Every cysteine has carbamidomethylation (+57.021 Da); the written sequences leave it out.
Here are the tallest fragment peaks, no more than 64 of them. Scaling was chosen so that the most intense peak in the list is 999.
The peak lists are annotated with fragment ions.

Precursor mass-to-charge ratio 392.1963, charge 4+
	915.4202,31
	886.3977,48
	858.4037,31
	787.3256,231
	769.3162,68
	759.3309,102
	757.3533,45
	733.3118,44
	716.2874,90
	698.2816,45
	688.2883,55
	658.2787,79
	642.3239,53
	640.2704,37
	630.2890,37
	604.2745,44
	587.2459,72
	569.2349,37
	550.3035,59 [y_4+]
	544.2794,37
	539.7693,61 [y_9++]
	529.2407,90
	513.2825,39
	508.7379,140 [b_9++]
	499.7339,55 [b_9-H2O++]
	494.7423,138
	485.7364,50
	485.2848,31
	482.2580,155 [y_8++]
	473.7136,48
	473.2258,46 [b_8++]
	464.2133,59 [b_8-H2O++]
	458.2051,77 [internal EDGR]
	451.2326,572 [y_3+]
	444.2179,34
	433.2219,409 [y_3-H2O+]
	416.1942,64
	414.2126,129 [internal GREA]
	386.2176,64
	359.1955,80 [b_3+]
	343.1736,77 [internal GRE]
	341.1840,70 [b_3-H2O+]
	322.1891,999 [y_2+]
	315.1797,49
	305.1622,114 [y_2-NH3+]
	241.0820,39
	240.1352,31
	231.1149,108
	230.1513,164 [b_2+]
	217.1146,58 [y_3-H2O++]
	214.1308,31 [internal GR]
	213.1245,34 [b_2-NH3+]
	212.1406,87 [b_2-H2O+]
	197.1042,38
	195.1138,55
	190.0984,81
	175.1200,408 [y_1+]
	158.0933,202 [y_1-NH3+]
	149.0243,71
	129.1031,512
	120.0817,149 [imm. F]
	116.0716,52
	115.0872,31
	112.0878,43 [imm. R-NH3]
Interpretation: TKEEDGREAVEFR
Certainty: confident, 99%
Theoretical neutral mass: 1564.7481 Da; Mass error: +5.1 ppm; Share of listed intensity explained: 60%; Cleavages seen: 9 of 12; From protein: Proton-activated chloride channel (PACC1, Q9H813); Neutral mass: 1564.756 Da

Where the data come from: Organism: Homo sapiens. The protease here was trypsin. The spectra were recorded with HCD fragmentation.